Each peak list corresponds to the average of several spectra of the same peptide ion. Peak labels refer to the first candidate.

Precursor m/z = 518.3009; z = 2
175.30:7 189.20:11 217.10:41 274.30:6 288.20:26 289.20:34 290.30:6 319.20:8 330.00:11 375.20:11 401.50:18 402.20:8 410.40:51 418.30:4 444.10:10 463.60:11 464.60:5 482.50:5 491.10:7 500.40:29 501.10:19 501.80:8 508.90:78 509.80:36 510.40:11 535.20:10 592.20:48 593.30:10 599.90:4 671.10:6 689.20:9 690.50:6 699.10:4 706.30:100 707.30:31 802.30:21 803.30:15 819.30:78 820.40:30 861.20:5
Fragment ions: a2 (189.20); b2 (217.10); y2 (288.20); b3 (330.00); y6++ (410.40); y3 (444.10); precursor-H2O++ (508.90); b5 (592.20); b5 M+1 (593.30); y5-NH3 (689.20); y5 (706.30); y5 M+1 (707.30); y6-NH3 (802.30); y6 (819.30); y6 M+1 (820.40); b7 (861.20)
Best hit: TDLVYRLR
Match confidence: probable, 95%
Modified residues: none | Elemental formula: C46H78N14O13 | Order not fixed by the main ion series: T1-D2, V4-Y5

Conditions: Species sampled: Escherichia coli. Fragmentation method: CID. Fragment tolerance: 0.5 m/z.